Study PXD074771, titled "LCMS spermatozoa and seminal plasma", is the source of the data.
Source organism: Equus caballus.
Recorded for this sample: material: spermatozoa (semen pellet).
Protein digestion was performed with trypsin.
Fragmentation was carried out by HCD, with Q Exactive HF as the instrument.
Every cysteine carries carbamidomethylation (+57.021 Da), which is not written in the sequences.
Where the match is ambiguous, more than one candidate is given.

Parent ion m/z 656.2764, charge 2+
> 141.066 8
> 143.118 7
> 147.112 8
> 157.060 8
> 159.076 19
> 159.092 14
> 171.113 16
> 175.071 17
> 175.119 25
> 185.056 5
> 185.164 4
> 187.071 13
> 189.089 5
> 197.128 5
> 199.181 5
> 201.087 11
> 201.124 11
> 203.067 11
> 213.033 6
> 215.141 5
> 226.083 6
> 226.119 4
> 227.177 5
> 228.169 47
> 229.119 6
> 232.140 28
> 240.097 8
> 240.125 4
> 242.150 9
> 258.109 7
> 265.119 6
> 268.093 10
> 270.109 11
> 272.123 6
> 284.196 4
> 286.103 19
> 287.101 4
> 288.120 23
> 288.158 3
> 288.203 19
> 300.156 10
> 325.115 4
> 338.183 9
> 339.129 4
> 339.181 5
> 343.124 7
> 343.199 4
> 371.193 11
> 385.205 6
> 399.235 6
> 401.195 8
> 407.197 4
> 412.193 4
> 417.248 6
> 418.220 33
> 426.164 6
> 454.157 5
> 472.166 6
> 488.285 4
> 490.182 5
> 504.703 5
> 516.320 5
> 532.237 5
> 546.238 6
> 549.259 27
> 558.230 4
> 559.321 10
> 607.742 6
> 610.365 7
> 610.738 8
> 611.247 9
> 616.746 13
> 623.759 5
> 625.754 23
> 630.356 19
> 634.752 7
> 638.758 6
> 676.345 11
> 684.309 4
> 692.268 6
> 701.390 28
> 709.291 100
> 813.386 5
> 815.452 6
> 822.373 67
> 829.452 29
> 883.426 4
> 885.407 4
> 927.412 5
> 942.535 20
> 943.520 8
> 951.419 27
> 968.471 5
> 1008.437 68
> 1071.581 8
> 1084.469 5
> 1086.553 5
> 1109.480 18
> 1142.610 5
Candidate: DSTGEICMWGR (confidence 99%)
Modifications: only the fixed ones; Formula: C53H82N16O19S2; Error: -0.1 ppm; Bonds covered: 9 of 10; Protein's organism: Equus caballus; Observed mass: 1310.538 Da; Residues the ladder does not order: D1-S2
Fragment annotation:
- internal-TG-H2O, 141.066
- internal-TG, 159.076
- imm(W), 159.092
- a2, 175.071
- y1, 175.119
- b2-H2O, 185.056
- internal-GE, 187.071
- internal-ST, 189.089
- b2, 203.067
- y2, 232.140
- internal-TGE-H2O, 270.109
- b3-H2O, 286.103
- internal-TGE, 288.120
- internal-GEI, 300.156
- b4-H2O, 343.124
- y3-NH3, 401.195
- y3, 418.220
- b5-H2O, 472.166
- b5, 490.182
- y4-NH3, 532.237
- y9-H2O^2+, 546.238
- y4, 549.259
- y5-NH3, 692.268
- y5, 709.291
- y6, 822.373
- y7, 951.419
- y8, 1008.437
- y9, 1109.480
Another precursor seems to contribute: VAAELQAAAAELR (2+, m/z 656.87): b2 171.113, b3 242.150, y2 288.203, b4 371.193, y3 417.248, y4 488.285, y5 559.321, y6 630.356, y7 701.390, y8 829.452, y9 942.535, y10 1071.581, y11 1142.610